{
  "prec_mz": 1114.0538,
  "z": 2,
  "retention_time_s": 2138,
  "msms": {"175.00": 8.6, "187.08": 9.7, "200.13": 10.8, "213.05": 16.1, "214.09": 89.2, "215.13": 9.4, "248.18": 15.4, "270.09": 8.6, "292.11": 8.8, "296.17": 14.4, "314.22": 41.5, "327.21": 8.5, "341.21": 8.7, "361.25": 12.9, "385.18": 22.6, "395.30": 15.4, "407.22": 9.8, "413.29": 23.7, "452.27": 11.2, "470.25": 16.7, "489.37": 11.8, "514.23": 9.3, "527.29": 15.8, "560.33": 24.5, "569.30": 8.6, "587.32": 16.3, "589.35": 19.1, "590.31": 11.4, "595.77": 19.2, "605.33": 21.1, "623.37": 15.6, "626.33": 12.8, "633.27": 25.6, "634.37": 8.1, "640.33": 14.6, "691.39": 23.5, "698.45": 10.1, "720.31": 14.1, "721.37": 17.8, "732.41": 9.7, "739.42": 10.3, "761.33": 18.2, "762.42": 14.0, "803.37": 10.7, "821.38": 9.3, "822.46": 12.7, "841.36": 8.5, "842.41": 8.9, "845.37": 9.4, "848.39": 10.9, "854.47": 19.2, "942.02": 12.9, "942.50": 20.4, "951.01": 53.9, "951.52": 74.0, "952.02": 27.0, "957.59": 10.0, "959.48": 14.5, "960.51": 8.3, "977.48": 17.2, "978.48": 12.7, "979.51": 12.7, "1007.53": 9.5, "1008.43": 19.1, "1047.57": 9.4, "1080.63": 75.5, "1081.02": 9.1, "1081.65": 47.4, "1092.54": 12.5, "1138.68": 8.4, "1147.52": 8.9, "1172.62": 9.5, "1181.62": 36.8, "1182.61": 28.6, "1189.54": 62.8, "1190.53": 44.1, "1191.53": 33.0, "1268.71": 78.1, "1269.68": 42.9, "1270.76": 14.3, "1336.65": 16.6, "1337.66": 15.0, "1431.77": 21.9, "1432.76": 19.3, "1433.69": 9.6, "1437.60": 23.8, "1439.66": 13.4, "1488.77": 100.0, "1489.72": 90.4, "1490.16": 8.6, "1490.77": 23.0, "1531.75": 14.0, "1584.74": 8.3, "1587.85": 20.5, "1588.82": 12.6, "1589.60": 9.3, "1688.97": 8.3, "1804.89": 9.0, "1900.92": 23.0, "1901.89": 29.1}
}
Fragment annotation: 248.18 is y2, 361.25 is y3, 489.37 is y4, 560.33 is y5, 691.39 is y6, 854.47 is y7, 1080.63 is y9, 1181.62 is y10, 1268.71 is y11, 1431.77 is y12, 1488.77 is y13, 1587.85 is y14, 1688.97 is y15, 1900.92 is y17, 951.01 is y17^2, 1007.53 is y18^2, 214.09 is b2, 327.21 is b3, 640.33 is b6, 739.42 is b7, 959.48 is b9, 1147.52 is b11, 407.22 is b4-NH3, 623.37 is b6-NH3, 721.37 is b7-H2O, 942.50 is b9-NH3, 960.51 is b9+i, 1182.61 is y10+i, 1269.68 is y11+i, 1432.76 is y12+i, 1489.72 is y13+i, 1588.82 is y14+i, 1901.89 is y17+i
Peptide call: VNIPDTVGYSTPEYMAQITK
P(correct): 99%
Molecular formula: C99H155N23O33S
Calculated mass: 2226.0878 Da
Precursor error: +2.3 ppm
Explained intensity: 47%
Backbone bonds with an ion: 15 of 19
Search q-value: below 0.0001
Protein match: 2-isopropylmalate synthase (Nmar_1070, A9A4I8)
Position in protein: 161-180
Observed mass: 2226.093 Da
Residues whose order the peaks leave open: V1-N2, P4-D5, P12-E13, T19-K20

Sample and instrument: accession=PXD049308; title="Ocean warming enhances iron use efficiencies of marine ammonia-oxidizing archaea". organism=Nitrosopumilus maritimus SCM1. Conditions of this sample: strain: SCM1; material: whole cells; medium: trace metal clean medium with 1 mM ammonia. Proteins were subjected to digestion with trypsin. The peptides were measured on Orbitrap Fusion. The fragment scans are low resolution (about ±0.5 m/z).